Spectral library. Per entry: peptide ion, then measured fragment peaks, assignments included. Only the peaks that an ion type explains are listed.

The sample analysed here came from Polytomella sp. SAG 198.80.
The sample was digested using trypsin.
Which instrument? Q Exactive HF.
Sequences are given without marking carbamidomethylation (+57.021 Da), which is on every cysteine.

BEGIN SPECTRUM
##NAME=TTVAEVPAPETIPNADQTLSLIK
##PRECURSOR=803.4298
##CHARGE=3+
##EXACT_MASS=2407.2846
#m/z;RA;assignment
1199.654;100;y11
1102.598;11;y10
995.493;2;b10
988.557;10;y9
917.523;7;y8
785.473;2;y7-NH3
769.403;5;b8
674.439;4;y6
627.265;1;internal-PNADQT
601.311;3;b6
600.328;11;y11++
583.304;5;b6-H2O
526.224;1;internal-PNADQ
502.246;3;b5
496.235;3;internal-PAPET
484.237;4;b5-H2O
460.310;2;y4
373.207;2;b4
328.147;4;internal-PET
310.137;6;internal-PET-H2O
300.153;2;internal-VAE
284.158;2;b3-H2O
227.101;1;internal-PE
212.101;2;internal-PN
185.091;1;b2-H2O
END SPECTRUM
ID confidence: 0.99

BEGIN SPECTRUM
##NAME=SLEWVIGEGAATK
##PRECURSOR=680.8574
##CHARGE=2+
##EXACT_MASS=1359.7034
#m/z;RA;assignment
1031.550;40;y10
845.470;55;y9
746.401;100;y8
633.319;66;y7
615.305;8;b5
576.292;9;y6
516.243;13;b4
447.254;21;y5
330.165;15;b3
319.197;5;y3
315.128;2;internal-GEGA
301.186;15;y3-H2O
248.160;5;y2
201.123;25;b2
183.112;2;b2-H2O
173.128;24;a2
159.091;5;immonium W
147.112;6;y1
130.086;2;y1-NH3
129.102;6;y1-H2O
END SPECTRUM
ID confidence: 0.99

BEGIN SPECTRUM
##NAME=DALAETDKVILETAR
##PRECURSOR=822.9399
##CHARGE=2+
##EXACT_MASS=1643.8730
#m/z;RA;assignment
1345.716;100;y12
1274.672;54;y11
1145.648;98;y10
929.578;64;y8
801.474;52;y7
729.895;11;y13++
702.410;44;y6
673.378;7;y12++
628.839;7;y11-H2O++
589.326;16;y5
476.246;6;y4
371.189;6;b4
300.158;16;b3
187.069;6;b2
175.118;8;y1
END SPECTRUM
ID confidence: 0.99

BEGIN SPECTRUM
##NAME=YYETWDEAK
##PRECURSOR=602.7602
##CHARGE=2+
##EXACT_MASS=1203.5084
#m/z;RA;assignment
878.391;100;y7
749.348;81;y6
648.299;22;y5
462.221;21;y4
347.192;6;y3
327.133;9;b2
309.120;7;b2-H2O
299.139;57;a2
218.150;7;y2
201.123;7;y2-NH3
200.140;13;y2-H2O
159.092;6;immonium W
147.113;14;y1
136.076;67;immonium Y
130.086;9;y1-NH3
129.102;28;y1-H2O
102.055;3;immonium E
END SPECTRUM
ID confidence: 0.99

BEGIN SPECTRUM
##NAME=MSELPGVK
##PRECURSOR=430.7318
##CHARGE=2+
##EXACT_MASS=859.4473
#m/z;RA;assignment
729.415;98;y7
642.379;25;y6
624.367;6;y6-H2O
513.340;20;y5
400.256;100;y4
382.246;3;y4-H2O
348.122;2;b3
303.206;4;y3
268.164;2;internal-LPG
254.149;11;internal-PGV
246.182;3;y2
219.079;2;b2
211.144;1;internal-LP
191.085;5;a2
183.149;3;internal-LP-CO
155.082;3;internal-PG
147.113;7;y1
130.086;3;y1-NH3
129.102;10;y1-H2O
104.053;7;immonium M
102.055;1;immonium E
END SPECTRUM
ID confidence: 0.99